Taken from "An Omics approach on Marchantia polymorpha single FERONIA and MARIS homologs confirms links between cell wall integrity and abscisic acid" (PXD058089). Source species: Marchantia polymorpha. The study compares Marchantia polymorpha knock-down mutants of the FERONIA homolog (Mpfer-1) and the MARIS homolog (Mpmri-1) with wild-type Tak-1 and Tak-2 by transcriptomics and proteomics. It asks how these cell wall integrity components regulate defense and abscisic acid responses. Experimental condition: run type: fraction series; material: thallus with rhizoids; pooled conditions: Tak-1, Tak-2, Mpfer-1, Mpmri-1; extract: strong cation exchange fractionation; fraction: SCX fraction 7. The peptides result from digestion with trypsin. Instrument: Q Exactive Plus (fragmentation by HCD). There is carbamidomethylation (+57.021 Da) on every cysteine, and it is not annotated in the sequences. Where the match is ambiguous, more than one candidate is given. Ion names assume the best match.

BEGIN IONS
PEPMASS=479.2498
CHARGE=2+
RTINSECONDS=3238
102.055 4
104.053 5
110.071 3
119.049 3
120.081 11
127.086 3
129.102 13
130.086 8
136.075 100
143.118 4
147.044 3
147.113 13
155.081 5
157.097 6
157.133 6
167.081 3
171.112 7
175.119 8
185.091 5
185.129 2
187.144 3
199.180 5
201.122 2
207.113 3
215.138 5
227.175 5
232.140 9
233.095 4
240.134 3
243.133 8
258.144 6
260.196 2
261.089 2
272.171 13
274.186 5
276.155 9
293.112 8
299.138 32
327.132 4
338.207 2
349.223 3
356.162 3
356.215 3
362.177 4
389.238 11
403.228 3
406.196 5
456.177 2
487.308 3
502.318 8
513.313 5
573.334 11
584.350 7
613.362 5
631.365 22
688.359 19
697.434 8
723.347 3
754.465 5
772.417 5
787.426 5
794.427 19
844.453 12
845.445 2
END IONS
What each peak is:
- 147.113: y1
- 276.155: y2
- 389.238: y3
- 502.318: y4
- 631.365: y5
- 794.427: y6
- 327.132: b2
- 456.177: b3
- 129.102: y1-H2O
- 130.086: y1-NH3
- 258.144: y2-H2O
- 299.138: a2
- 199.180: internal-IL-CO
- 215.138: internal-EI-CO
- 227.175: internal-IL
- 243.133: internal-EI
- 293.112: internal-YE
- 338.207: internal-EIL-H2O
- 356.215: internal-EIL
- 406.196: internal-YEI
- 102.055: imm E
- 136.075: imm Y
Candidate: YYEILEK
Confidence: 99%
Mods: none
Explained intensity: 57%
Bond coverage: 6 of 6
Protein match: RNA helicase (AXG93_3253s1250, A0A176WPP0)
Protein positions: 45-51
Taxon: Marchantia polymorpha
Probably co-isolated: LGVDAVEVR, 2+, precursor 479.27. Ions: b2 171.112, y1 175.119, y2 274.186, y3 403.228, y5 573.334, y6 688.359, y7 787.426, y8 844.453